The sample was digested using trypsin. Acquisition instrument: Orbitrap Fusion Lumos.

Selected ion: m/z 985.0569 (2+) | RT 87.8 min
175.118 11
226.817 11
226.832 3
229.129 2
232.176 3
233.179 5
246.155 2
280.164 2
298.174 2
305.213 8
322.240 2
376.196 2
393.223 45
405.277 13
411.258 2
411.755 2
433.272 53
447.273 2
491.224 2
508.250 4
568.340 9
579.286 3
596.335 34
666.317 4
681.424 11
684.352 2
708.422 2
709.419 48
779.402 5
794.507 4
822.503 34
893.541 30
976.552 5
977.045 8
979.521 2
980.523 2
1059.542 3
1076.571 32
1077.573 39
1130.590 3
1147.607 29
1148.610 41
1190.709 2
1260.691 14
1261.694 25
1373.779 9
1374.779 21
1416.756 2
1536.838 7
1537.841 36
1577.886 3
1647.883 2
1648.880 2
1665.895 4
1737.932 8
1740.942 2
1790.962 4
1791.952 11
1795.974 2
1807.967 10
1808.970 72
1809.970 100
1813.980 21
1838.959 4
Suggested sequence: [+304.2071]-QYLIAPSILSADFAR (high, 99%)
PTMs: a TMTpro tag on the N-terminus; Bonds covered: 13 of 14; Precursor neutral mass: 1968.099 Da
Peaks accounted for:
433.272 b1
709.419 b3
393.223 y3
1148.610 y11 13C
1077.573 y10 13C
822.503 b4
596.335 b2
1076.571 y10
893.541 b5
1147.607 y11
1260.691 y12
405.277 a1
681.424 a3
175.118 y1
568.340 a2
1373.779 y13
305.213 intact tag
1536.838 y14
779.402 y7
508.250 y4
794.507 a4
666.317 y6
1059.542 y10-NH3
579.286 y5
1130.590 y11-NH3
280.164 int PSI-H2O
491.224 y4-NH3
298.174 int PSI
246.155 y2
411.258 int PSIL
376.196 y3-NH3
979.521 y9
1190.709 b8
229.129 y2-NH3